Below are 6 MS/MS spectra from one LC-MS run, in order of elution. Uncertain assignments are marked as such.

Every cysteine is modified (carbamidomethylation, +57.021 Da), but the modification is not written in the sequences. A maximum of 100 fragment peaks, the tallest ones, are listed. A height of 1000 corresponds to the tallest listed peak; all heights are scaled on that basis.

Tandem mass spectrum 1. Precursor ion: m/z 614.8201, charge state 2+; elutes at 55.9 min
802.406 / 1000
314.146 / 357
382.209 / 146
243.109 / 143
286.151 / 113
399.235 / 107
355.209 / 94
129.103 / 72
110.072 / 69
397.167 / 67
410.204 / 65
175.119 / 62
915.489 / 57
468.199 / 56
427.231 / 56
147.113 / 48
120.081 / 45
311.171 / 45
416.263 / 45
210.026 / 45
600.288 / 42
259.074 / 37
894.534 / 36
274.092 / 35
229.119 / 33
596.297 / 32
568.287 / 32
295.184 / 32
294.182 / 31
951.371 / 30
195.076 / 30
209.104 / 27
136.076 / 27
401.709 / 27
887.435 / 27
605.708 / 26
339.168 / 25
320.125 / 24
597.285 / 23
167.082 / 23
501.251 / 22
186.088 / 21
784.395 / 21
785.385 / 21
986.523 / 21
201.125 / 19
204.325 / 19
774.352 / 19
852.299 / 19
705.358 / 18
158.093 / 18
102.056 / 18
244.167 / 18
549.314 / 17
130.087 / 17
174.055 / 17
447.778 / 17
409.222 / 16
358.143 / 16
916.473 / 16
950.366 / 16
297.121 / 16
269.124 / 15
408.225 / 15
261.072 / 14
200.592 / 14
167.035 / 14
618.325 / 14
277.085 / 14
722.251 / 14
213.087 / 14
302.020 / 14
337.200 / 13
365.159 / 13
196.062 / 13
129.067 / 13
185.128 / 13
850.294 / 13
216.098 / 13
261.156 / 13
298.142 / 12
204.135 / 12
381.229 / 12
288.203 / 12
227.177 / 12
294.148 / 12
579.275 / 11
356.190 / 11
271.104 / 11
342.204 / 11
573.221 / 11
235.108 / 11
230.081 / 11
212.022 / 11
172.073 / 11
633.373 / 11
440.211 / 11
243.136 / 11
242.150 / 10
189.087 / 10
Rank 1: AGNAIPSSDQIR
ID confidence: 99%
Precursor error: +4.0 ppm
Termini: one end was not made by the enzyme
What each peak is: y1 +R (175.119); y2 +I (288.203); y3 +Q (416.263); y5 +SD (618.325); y6 +S (705.358); y7 +P (802.406); y7²⁺ (401.709); y8 +I (915.489); y9 +A (986.523); b2 +AG (129.067); b3 +N (243.109); b4 +A (314.146); b5 +I (427.231); y1-NH3 (158.093); y3-NH3 (399.235); y7-H2O (784.395); y7-NH3 (785.385); b4-NH3 (297.121); b5-H2O (409.222); b5-NH3 (410.204); a4 (286.151); internal GN (172.073); internal AI (185.128); internal NA (186.088); internal QI (242.150)

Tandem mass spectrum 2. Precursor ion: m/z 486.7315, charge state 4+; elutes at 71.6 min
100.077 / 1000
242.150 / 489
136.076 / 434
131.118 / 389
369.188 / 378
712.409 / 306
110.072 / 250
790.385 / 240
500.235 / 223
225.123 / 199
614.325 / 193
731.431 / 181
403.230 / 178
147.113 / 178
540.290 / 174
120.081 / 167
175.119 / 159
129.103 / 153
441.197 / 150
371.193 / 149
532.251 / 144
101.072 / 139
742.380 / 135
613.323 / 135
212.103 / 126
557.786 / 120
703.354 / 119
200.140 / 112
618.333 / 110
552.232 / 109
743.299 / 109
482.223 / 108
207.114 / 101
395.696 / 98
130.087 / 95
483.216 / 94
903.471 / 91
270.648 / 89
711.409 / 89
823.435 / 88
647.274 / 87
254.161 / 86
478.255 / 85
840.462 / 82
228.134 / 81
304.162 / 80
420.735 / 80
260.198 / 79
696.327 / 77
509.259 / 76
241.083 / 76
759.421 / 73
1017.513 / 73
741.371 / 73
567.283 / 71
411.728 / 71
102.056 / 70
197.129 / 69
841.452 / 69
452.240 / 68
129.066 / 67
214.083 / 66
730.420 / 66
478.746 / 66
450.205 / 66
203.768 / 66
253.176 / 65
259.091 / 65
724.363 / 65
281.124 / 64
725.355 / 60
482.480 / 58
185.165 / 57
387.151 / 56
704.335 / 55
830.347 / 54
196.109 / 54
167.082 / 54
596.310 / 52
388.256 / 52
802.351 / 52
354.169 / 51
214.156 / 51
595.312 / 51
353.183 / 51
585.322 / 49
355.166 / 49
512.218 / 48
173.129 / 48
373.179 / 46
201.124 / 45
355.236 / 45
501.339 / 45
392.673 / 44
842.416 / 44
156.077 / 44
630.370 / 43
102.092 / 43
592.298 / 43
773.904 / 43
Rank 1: RPDYDGGS(-h2o)PNLSYHVER
ID confidence: 75%
Other candidates: RPDYD(-h2o)GGSPNLSYHVER, probability 10%
What each peak is, taking the likeliest candidate: y1 +R (175.119); y2 +E (304.162); y3 +V (403.230); y4 +H (540.290); y4²⁺ (270.648); y5 +Y (703.354); y6 +S (790.385); y6²⁺ (395.696); y7 +L (903.471); y7²⁺ (452.240); y8 +N (1017.513); y8²⁺ (509.259); y9²⁺ +P (557.786); y10²⁺ +S(-h2o) (592.298); b2 +RP (254.161); b3 +D (369.188); b4 +Y (532.251); b5 +D (647.274); b8 +GGS(-h2o) (830.347); b10-H2O²⁺ (512.218); a8 (802.351); precursor-H2O⁴⁺ (482.223); internal S(-h2o)PN (281.124); E immonium (102.056); H immonium (110.072); Y immonium (136.076)

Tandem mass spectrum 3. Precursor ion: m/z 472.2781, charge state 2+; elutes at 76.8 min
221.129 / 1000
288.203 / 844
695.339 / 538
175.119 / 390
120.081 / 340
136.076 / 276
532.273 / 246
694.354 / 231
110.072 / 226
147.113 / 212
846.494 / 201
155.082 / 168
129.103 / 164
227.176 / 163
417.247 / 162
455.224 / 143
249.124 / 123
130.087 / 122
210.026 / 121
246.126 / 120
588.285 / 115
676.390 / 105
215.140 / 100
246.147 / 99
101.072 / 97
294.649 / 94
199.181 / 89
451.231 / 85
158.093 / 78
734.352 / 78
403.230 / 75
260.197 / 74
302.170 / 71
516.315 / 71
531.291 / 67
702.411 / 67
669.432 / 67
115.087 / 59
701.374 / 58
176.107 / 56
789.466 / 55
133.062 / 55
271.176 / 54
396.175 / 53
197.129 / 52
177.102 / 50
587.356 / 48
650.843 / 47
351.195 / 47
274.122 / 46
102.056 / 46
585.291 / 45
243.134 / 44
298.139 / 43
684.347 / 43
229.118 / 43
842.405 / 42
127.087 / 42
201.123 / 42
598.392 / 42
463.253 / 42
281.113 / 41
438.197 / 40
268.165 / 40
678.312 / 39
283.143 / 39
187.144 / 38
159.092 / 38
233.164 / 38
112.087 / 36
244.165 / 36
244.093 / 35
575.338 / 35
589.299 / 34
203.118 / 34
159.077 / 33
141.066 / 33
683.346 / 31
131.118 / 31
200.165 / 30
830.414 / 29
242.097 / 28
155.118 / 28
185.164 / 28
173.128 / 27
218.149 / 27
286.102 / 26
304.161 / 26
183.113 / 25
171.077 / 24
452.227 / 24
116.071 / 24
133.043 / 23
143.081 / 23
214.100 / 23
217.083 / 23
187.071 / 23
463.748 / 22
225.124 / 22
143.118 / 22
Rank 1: PGLTSEVLK
ID confidence: 90%
Precursor error: +3.2 ppm
What each peak is: y1 +K (147.113); y2 +L (260.197); y5 +SEV (575.338); y6 +T (676.390); y7 +L (789.466); y8 +G (846.494); b2 +PG (155.082); b3 +L (268.165); b6 +TSE (585.291); y1-H2O (129.103); y1-NH3 (130.087); a2 (127.087); E immonium (102.056)

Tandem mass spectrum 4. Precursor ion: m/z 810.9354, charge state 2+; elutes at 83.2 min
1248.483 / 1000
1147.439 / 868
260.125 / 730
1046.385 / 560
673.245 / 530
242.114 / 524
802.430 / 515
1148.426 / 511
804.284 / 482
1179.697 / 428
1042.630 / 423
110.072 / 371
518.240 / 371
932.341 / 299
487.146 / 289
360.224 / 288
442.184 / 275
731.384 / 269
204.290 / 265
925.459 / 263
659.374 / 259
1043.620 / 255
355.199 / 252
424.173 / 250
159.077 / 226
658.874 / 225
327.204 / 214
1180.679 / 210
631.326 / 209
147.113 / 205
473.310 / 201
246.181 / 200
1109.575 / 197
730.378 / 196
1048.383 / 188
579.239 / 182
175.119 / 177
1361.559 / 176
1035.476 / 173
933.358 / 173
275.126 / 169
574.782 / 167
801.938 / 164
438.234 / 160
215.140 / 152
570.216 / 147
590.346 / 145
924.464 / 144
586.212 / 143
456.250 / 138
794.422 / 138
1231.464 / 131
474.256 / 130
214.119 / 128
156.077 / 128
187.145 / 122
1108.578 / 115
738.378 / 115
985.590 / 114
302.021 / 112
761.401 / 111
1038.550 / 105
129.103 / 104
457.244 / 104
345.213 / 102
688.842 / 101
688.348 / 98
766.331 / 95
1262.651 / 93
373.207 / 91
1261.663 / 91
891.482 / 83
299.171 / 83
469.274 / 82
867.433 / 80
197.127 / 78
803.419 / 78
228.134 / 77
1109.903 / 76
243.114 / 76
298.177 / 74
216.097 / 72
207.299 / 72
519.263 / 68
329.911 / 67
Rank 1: NW(kyn)HHGLSAQILNVK
ID confidence: 90%
Precursor error: +1.9 ppm
What each peak is: y1 +K (147.113); y2 +V (246.181); y3 +N (360.224); y4 +L (473.310); y9 (985.590); y10 +G (1042.630); y11 +H (1179.697); y11²⁺ (590.346); y12²⁺ +H (658.874); b3 +NW(kyn)H (442.184); b4 +H (579.239); b9 (1035.476); b9²⁺ (518.240); b10²⁺ +I (574.782); b11 +L (1261.663); b11²⁺ (631.326); b12²⁺ +N (688.348); y1-H2O (129.103); b3-H2O (424.173); precursor-H2O²⁺ (801.938); precursor-NH3²⁺ (802.430); internal LNV (327.204); internal QILN (469.274); H immonium (110.072); y12²⁺ 13C (659.374)

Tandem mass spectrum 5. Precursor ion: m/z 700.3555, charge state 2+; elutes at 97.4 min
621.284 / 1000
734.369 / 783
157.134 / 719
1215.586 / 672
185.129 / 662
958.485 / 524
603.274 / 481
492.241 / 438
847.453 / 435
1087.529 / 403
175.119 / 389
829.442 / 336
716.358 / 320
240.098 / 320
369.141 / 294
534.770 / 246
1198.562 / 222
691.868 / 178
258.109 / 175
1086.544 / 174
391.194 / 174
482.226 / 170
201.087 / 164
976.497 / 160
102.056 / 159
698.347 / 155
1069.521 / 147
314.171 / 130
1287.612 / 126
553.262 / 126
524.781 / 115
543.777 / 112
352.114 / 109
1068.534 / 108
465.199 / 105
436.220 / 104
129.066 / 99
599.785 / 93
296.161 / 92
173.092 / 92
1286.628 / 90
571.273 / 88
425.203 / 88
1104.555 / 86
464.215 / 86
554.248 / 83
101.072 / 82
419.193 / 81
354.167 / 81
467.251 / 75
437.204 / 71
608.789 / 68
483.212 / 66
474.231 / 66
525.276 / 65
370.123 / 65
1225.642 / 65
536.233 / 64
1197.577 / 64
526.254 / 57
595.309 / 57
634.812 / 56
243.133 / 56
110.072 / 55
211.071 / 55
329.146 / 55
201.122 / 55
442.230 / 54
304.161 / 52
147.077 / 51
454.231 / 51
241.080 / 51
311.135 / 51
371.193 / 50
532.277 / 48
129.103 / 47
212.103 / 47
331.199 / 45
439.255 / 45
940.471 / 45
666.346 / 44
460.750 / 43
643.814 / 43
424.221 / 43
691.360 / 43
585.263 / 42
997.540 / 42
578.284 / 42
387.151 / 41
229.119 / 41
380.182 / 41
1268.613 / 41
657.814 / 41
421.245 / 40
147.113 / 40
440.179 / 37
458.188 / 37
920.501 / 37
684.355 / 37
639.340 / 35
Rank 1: LAEQELIE(-h2o)TSER
ID confidence: 75%
Other candidates: LAEQELIET(-h2o)SER, probability 10%; another sequence or form, probability 15%
What each peak is, taking the likeliest candidate: y1 +R (175.119); y2 +E (304.161); y3 +S (391.194); y4 +T (492.241); y5 +E(-h2o) (603.274); y6 +I (716.358); y7 +L (829.442); y8 +E (958.485); y9 +Q (1086.544); y9²⁺ (543.777); y10 +E (1215.586); y11 +A (1286.628); y11²⁺ (643.814); b2 +LA (185.129); b3 +E (314.171); b4 +Q (442.230); b5 +E (571.273); b6 +L (684.355); y4-H2O (474.231); y5-H2O (585.263); y6-H2O (698.347); y8-H2O (940.471); y9-H2O (1068.534); y9-NH3 (1069.521); y9-H2O²⁺ (534.770); y10-H2O (1197.577); y10-NH3 (1198.562); y10-NH3²⁺ (599.785); y11-H2O (1268.613); y11-H2O²⁺ (634.812); b3-H2O (296.161); b4-H2O (424.221); b4-NH3 (425.203); b5-H2O (553.262); b5-NH3 (554.248); b6-H2O (666.346); a2 (157.134); internal AE-CO (173.092); internal AE (201.087); internal EQ-H2O (240.098); internal EL (243.133); internal EQ (258.109); internal AEQ-H2O (311.135); internal AEQ (329.146); internal EQE-H2O (369.141); internal QEL (371.193); internal EQE (387.151); internal LIE(-h2o)T (439.255); internal AEQE (458.188); internal ELIE(-h2o) (467.251); Q immonium (101.072); E immonium (102.056)

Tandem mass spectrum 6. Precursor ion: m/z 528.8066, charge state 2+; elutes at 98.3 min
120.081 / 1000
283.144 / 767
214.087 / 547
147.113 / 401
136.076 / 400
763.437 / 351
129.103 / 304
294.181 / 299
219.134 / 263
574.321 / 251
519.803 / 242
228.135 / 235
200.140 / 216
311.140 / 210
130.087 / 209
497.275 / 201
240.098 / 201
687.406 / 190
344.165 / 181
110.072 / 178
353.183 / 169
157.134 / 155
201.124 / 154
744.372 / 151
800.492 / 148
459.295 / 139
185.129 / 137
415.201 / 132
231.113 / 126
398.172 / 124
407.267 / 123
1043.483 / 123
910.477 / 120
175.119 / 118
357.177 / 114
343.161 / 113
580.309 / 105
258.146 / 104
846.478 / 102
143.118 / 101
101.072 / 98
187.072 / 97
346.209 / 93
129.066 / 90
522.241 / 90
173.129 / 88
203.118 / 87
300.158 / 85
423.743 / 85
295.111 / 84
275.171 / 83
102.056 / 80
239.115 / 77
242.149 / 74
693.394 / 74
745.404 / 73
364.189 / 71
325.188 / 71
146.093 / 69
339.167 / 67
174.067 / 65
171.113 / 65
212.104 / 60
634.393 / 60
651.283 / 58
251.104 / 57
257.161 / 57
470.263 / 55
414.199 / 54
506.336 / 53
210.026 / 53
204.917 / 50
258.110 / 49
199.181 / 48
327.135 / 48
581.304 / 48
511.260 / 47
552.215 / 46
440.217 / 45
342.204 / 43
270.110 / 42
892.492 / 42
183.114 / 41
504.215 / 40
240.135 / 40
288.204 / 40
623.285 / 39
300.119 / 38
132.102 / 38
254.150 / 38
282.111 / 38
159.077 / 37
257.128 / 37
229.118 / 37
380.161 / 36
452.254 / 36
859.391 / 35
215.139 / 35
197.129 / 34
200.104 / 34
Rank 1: QQLLDLAQK
ID confidence: 99%
Precursor error: +1.1 ppm
Termini: one end was not made by the enzyme
What each peak is: y1 +K (147.113); y2 +Q (275.171); y3 +A (346.209); y4 +L (459.295); y5 +D (574.321); y6 +L (687.406); y7 +L (800.492); b2 +QQ (257.128); y1-H2O (129.103); y1-NH3 (130.087); y2-H2O (257.161); y2-NH3 (258.146); b2-H2O (239.115); b2-NH3 (240.098); b3-NH3 (353.183); b5-H2O (580.309); b5-NH3 (581.304); b6-H2O (693.394); b8-H2O (892.492); a1 (101.072); precursor-H2O²⁺ (519.803); internal DLA (300.158); internal LLD (342.204); internal QLLD (470.263)

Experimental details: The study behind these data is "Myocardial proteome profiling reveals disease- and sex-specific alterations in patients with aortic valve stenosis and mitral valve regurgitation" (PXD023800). Taxonomy: Homo sapiens. SDS lysis, bead homogenisation, SP3 clean-up, trypsin/LysC digestion, StageTips; pooled peptide reference; nanoLC C18 200-min gradient; Q Exactive HF-X Top20 DDA (reference) or Orbitrap Fusion (individual samples); label-free. Conditions of this sample: run type: pooled QC; method: Q Exactive HF-X, label-free data-dependent acquisition, unfractionated. For digestion, trypsin was used. The fragments were produced by HCD.